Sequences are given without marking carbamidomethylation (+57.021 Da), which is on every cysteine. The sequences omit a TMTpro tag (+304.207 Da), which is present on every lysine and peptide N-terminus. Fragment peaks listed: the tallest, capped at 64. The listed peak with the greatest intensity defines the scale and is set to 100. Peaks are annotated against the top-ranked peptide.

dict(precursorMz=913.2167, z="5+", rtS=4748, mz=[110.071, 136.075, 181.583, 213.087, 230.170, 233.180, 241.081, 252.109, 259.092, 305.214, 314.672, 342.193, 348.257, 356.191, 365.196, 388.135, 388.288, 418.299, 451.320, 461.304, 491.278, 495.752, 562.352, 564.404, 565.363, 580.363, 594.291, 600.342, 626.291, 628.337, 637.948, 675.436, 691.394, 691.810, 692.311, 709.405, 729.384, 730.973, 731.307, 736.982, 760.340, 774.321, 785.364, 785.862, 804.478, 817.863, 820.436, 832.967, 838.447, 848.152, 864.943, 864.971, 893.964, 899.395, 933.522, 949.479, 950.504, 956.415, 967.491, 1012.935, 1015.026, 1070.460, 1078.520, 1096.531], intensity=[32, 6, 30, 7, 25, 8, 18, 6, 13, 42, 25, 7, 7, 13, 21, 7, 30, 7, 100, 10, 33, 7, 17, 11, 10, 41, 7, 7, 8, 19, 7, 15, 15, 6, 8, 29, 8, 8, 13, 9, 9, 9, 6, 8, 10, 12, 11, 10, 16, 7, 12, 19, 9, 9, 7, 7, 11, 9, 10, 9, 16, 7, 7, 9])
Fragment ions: y1 (451.320); y2 (580.363); y3 (709.405); y4 (838.447); y5 (967.491); y6 (1096.531); y9²⁺ (893.964); y10²⁺ (950.504); y11²⁺ (1015.026); b2 (491.278); b3 (628.337); b3²⁺ (314.672); b4 (729.384); b4²⁺ (365.196); b6²⁺ (495.752); b8²⁺ (626.291); b9²⁺ (691.810); b10²⁺ (760.340); b14²⁺ (1012.935); y2-H2O (562.352); y3-H2O (691.394); y4-H2O (820.436); y5-H2O (949.479); y6-H2O (1078.520); b4-H2O²⁺ (356.191); a3 (600.342); int. EE-H2O (241.081); int. HN (252.109); int. EE (259.092); int. EEE (388.135); int. ELK (675.436); int. ELKE (804.478); immonium H (110.071); immonium Y (136.075); cleaved tag (305.214); b9²⁺+i (692.311)
Best hit: GEHTFNM(ox)NMHNYNNNS(ph)EVELKEEEEEEEK (85%); or GEHTFNMNM(ox)HNYNNNS(ph)EVELKEEEEEEEK (10%)
Modified residues: oxidation on M7 and phosphorylation on S16 | Formula: C170[13C]21H293N44[15N]6O72PS2 | Calculated mass: 4561.0509 Da | Precursor mass error: -0.8 ppm | Matched intensity: 67% | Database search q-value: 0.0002 | From protein: Uncharacterized protein (PF3D7_0703200, Q8IC38) | Protein positions: 206-234 | Order not fixed by the main ion series: G1-E2, F5-N6, M7-N8, N11-N14, N15-V18, K21-E23

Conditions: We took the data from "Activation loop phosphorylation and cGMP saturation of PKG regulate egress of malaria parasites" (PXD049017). organism=Plasmodium falciparum 3D7. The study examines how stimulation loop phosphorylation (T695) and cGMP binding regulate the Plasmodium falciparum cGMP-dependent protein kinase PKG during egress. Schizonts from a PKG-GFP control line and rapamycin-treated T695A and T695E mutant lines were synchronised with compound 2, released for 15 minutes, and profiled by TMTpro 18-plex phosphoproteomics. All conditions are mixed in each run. Conditions of this sample: strain: 3D7; material: schizonts; treatment: compound 2 for 2 h then washout for 15 min; extract: phosphopeptides (SMOAC TiO2 and Fe-NTA), high pH reversed-phase fraction; tmt mix: PKG-GFP control, pkg T695A and pkg T695E lines (rapamycin treated), 3 biological x 2 technical replicates; fraction: 4. The digesting enzyme was trypsin. Fragmentation: HCD; instrument: Orbitrap Eclipse.